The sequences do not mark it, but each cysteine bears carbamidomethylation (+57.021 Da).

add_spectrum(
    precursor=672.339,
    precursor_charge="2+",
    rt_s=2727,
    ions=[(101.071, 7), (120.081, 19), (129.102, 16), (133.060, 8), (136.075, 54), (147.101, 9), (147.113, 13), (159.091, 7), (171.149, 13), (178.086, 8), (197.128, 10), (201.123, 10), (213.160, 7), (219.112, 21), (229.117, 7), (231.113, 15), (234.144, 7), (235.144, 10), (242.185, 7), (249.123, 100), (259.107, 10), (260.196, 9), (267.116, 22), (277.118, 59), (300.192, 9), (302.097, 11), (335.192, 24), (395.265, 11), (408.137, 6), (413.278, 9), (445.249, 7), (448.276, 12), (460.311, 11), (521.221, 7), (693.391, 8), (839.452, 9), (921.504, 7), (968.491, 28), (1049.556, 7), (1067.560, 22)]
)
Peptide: YMQDIFNITAK
Reliability: likely
What each peak is: 147.113 (y1 +K), 693.391 (y6), 921.504 (y8 +DI), 1049.556 (y9 +Q), 129.102 (y1-H2O), 201.123 (y2-NH3), 267.116 (a2), 101.071 (imm(Q)), 120.081 (imm(F)), 136.075 (imm(Y))

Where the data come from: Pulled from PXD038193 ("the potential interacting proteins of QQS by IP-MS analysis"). Sample: Arabidopsis thaliana. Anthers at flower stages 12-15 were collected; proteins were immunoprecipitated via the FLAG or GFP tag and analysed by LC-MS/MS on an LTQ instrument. Conditions of this sample: material: anthers; time: flower stage 12-15; genotype: QQS overexpression (35S:QQS-GFP); extract: anti-GFP immunoprecipitation. Enzyme used for proteolysis: trypsin. The spectra come from LTQ, and fragmentation was by HCD.